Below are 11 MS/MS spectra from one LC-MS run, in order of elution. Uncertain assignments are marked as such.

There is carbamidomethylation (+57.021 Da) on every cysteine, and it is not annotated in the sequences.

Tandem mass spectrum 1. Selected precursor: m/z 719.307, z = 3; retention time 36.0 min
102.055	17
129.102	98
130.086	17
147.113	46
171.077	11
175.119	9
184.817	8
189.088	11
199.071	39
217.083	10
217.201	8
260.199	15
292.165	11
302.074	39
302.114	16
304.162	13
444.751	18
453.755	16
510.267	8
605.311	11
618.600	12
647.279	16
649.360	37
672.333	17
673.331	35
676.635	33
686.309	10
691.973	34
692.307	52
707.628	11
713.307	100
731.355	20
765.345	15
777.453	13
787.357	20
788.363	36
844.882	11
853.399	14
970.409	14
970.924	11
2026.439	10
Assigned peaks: 102.055: a1, 129.102: y1-H2O, 130.086: y1-NH3, 147.113: y1, 189.088: a2, 199.071: b2-H2O, 217.083: b2, 260.199: y2, 444.751: y7-H2O++, 453.755: y7++, 605.311: y10++, 649.360: y5, 713.307: precursor-H2O+++, 731.355: y12++, 777.453: y6, 844.882: y14-NH3++, 853.399: y14++, 970.409: y16++
Proposed sequence: ESSM(+15.99)EDHDSSEEKFQNLK [near certain]
Elemental formula: C87H134N24O38S
Matched intensity: 54%
Backbone bonds with an ion: 9 of 17
Residues the ladder does not order: E1-S2, S3-M4, E5-D6, H7-D8, S9-E11, F14-N16

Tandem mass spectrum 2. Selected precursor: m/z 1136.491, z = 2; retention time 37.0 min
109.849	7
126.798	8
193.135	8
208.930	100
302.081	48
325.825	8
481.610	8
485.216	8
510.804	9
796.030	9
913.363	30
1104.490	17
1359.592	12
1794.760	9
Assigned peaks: 485.216: y3, 913.363: y7, 1104.490: precursor-CH4SO++, 1359.592: b12
Proposed sequence: KDGEYEPAEKPDPDTDYM(+15.99)R [toss-up]

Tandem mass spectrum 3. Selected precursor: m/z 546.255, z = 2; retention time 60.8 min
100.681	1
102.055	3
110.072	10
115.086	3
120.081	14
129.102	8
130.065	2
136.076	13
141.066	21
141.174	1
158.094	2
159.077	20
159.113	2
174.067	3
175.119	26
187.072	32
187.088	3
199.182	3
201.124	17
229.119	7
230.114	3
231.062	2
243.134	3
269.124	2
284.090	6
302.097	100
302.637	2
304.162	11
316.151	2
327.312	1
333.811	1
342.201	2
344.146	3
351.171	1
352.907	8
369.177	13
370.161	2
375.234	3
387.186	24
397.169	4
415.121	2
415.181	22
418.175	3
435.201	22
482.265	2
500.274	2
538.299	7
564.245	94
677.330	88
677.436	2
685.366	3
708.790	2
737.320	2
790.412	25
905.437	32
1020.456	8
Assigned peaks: 102.055: immonium E, 158.094: y1-NH3, 159.077: a2, 175.119: y1, 187.072: b2, 201.124: internal DL-CO, 229.119: internal DL, 231.062: internal DD, 243.134: internal IE, 284.090: b3-H2O, 302.097: b3, 304.162: y2, 342.201: internal DLI, 344.146: internal DDL, 387.186: a4, 397.169: b4-H2O, 415.181: b4, 418.175: y3-NH3, 435.201: y3, 564.245: y4, 677.330: y5, 790.412: y6, 905.437: y7, 1020.456: y8
Proposed sequence: ADDLIEMER [near certain]
Elemental formula: C44H74N12O18S
Matched intensity: 80%
Backbone bonds with an ion: 8 of 8
From protein: Pentatricopeptide repeat-containing protein At3g06430, chloroplastic (EMB2750, Q9SQU6)
Location: 419-427
Taxon: Arabidopsis thaliana
Residues the ladder does not order: none

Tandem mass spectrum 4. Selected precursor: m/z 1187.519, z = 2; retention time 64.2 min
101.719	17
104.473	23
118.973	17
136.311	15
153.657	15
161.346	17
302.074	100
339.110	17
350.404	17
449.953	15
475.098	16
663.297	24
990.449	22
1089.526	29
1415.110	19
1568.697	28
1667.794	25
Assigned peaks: 663.297: y6, 990.449: y9, 1089.526: y10, 1568.697: y14, 1667.794: y15
Proposed sequence: DQYDGQVCYGVVNNVADDQSK [very likely]
Elemental formula: C98H148N28O39S
Matched intensity: 31%
Backbone bonds with an ion: 5 of 20
Residues the ladder does not order: D1-Q6, C8-V11, N13-V15, A16-K21

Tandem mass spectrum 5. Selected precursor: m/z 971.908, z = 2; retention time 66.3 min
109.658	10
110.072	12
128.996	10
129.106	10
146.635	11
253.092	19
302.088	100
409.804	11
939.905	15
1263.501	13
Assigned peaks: 110.072: immonium H, 253.092: b2, 939.905: precursor-CH4SO++, 1263.501: y10
Proposed sequence: HDEQAVTCEDFFAAM(+15.99)R [toss-up]

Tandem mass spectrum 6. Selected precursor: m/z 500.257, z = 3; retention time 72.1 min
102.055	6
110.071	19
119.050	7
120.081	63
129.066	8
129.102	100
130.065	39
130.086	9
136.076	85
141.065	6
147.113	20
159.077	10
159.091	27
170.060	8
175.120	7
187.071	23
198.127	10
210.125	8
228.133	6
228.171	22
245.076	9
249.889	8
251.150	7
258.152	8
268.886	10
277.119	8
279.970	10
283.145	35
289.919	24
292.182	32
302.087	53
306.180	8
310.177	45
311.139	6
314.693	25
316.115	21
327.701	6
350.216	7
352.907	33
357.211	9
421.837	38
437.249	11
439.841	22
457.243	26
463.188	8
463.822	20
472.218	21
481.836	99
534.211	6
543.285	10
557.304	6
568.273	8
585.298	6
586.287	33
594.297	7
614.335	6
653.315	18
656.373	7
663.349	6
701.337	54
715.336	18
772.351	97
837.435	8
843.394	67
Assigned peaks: 102.055: immonium E, 120.081: immonium F, 129.102: y1-H2O, 130.086: y1-NH3, 136.076: immonium Y, 147.113: y1, 159.091: immonium W, 228.171: b2, 310.177: y2, 316.115: internal GEE, 357.211: b3, 457.243: y3, 543.285: b4, 568.273: y4-H2O, 586.287: y4, 656.373: b5, 715.336: y5, 772.351: y6, 843.394: y7
Proposed sequence: VKEWLAGEEFYK [near certain]
Elemental formula: C72H103N15O20
Matched intensity: 47%
Backbone bonds with an ion: 10 of 11
Residues the ladder does not order: V1-K2
Further peaks fit a co-eluting peptide: HLVSPEAIDYLDK (3+), giving 251.150: b2, 350.216: b3, 437.249: b4, 653.315: y5, 663.349: b6, 837.435: y7

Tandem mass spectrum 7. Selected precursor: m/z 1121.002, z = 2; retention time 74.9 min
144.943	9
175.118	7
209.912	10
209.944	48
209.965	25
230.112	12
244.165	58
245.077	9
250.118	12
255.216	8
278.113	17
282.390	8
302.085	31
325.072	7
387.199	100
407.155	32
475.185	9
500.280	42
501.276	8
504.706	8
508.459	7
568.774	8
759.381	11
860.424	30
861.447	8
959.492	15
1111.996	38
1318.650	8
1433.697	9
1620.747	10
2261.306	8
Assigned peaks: 175.118: y1, 230.112: b2, 245.077: internal DE, 387.199: y3, 475.185: b4-NH3, 500.280: y4, 759.381: y6, 860.424: y7, 959.492: y8, 1111.996: precursor-H2O++, 1620.747: y14
Proposed sequence: QTFDESNTEETVTCVLPDR [near certain]
Elemental formula: C92H145N25O38S
Matched intensity: 46%
Backbone bonds with an ion: 8 of 18
Residues the ladder does not order: Q1-T2, F3-E5, S6-T11, C14-V15, P17-D18

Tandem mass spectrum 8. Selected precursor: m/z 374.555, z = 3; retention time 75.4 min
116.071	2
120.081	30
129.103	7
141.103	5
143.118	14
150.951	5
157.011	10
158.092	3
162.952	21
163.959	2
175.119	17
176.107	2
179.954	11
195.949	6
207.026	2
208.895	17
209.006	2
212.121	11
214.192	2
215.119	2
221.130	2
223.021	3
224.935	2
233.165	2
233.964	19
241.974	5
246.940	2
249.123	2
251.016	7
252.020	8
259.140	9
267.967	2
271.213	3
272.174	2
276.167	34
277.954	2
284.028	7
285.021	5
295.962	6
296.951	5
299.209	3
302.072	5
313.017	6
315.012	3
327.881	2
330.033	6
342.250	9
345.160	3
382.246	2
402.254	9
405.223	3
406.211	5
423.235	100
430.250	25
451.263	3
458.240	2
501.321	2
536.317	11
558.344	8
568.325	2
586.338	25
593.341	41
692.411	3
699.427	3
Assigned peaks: 120.081: immonium F, 141.103: b3-H2O++, 158.092: y1-NH3, 175.119: y1, 212.121: y3++, 214.192: a2, 221.130: internal FT-CO, 249.123: internal FT, 259.140: y2-NH3, 271.213: a3, 276.167: y2, 299.209: b3, 345.160: internal GMVG, 402.254: a4, 405.223: y3-H2O, 406.211: y3-NH3, 423.235: y3, 430.250: b4, 536.317: y4, 558.344: a6, 568.325: b6-H2O, 586.338: b6, 593.341: y5, 692.411: y6, 699.427: b7
Proposed sequence: KIGMVGLFTR [near certain]
Elemental formula: C51H88N14O12S
Matched intensity: 62%
Backbone bonds with an ion: 7 of 9
From protein: Mitochondrial phosphate carrier protein 3, mitochondrial (MPT3, Q9FMU6)
Location: 318-327
Taxon: Arabidopsis thaliana
Residues the ladder does not order: K1-G3

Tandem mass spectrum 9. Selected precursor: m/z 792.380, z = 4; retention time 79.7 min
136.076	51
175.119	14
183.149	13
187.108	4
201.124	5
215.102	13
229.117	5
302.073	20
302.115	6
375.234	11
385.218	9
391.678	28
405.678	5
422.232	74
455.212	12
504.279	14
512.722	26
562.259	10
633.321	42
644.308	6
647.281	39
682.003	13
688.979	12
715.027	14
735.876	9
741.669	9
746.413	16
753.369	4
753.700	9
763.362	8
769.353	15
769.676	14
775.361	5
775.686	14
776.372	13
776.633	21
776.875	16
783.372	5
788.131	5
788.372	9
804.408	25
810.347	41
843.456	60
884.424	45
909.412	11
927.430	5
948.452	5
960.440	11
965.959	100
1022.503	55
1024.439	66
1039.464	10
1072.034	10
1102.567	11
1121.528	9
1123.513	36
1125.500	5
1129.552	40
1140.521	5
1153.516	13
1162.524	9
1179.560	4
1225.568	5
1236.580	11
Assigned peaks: 136.076: immonium Y, 175.119: y1, 187.108: internal VD-CO, 201.124: internal TV, 215.102: internal VD, 229.117: internal LD, 375.234: y3, 385.218: b3, 405.678: b6++, 422.232: y7++, 455.212: b7++, 504.279: y4, 512.722: b8++, 562.259: b9++, 633.321: y5, 644.308: y16+++, 647.281: b5, 682.003: y17+++, 688.979: b16+++, 715.027: y18+++, 735.876: y13++, 741.669: b18+++, 746.413: y6, 753.369: y19+++, 753.700: y19+++ isotope, 775.361: b19+++, 788.131: precursor-NH3++++, 804.408: y14++, 810.347: b6, 843.456: y7, 884.424: y15++, 909.412: b7, 960.440: b8-CH4SO, 965.959: y16++, 1022.503: y17++, 1024.439: b8, 1072.034: y18++, 1102.567: y10, 1123.513: b9, 1129.552: y19++, 1153.516: b19-H2O++, 1162.524: b19++, 1236.580: b10
Proposed sequence: RLDM(+15.99)DYVDVLYCHRPDASTPIEETVR [near certain]
Elemental formula: C135H212N38O46S2
Matched intensity: 81%
Backbone bonds with an ion: 18 of 25
From protein: Probable voltage-gated potassium channel subunit beta (KAB1, O23016)
Location: 110-135
Taxon: Arabidopsis thaliana
Residues the ladder does not order: R1-D3, M4-D5, R14-D16, A17-S18, T24-V25

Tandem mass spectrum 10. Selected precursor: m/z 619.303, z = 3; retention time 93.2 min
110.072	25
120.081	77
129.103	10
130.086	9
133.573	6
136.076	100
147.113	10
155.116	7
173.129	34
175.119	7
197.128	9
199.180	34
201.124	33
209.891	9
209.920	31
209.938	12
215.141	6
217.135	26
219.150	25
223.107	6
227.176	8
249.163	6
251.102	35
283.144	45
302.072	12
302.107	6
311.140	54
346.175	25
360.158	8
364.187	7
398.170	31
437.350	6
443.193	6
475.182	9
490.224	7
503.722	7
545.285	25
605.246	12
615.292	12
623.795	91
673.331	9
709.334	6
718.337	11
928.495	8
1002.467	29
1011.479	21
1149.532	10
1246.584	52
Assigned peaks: 110.072: immonium H, 120.081: immonium F, 129.103: y1-H2O, 130.086: y1-NH3, 136.076: immonium Y, 147.113: y1, 173.129: a2, 197.128: internal VP, 201.124: b2, 223.107: internal SY-CO, 251.102: internal SY, 283.144: internal YF-CO, 311.140: internal YF, 346.175: b3-H2O, 360.158: internal PFD, 364.187: b3, 398.170: internal SYF, 475.182: internal PFDD, 545.285: y4, 623.795: y10++, 673.331: y11++, 1002.467: y8, 1149.532: y9, 1246.584: y10
Proposed sequence: LSYFVPFDDNINFHK [near certain]
Elemental formula: C89H122N20O24
Matched intensity: 72%
Backbone bonds with an ion: 8 of 14
Residues the ladder does not order: L1-S2, D8-I11, N12-H14

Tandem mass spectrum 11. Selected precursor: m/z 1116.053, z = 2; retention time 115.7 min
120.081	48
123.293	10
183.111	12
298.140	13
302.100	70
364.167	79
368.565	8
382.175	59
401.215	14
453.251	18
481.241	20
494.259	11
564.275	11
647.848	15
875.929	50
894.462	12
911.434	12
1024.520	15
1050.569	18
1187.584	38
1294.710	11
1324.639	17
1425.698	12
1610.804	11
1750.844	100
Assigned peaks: 120.081: immonium F, 364.167: b3-H2O, 382.175: b3, 453.251: a4, 481.241: b4, 564.275: internal PDLTH, 875.929: y14++, 911.434: y7, 1024.520: y8, 1187.584: y9, 1324.639: y10, 1425.698: y11, 1750.844: y14
Proposed sequence: FSFVPDLTHYLYTNNMLR [very likely]
Elemental formula: C104H151N25O28S
Matched intensity: 70%
Backbone bonds with an ion: 7 of 17
From protein: Clathrin heavy chain 2 (CHC2, Q0WLB5)
Location: 795-812
Taxon: Arabidopsis thaliana
Residues the ladder does not order: F1-F3, P5-L7, Y12-R18

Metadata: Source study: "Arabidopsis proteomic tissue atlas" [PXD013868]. In terms of species, the sample is from Arabidopsis thaliana. Protein digestion was performed with trypsin. Data were collected with HCD fragmentation on Q Exactive HF.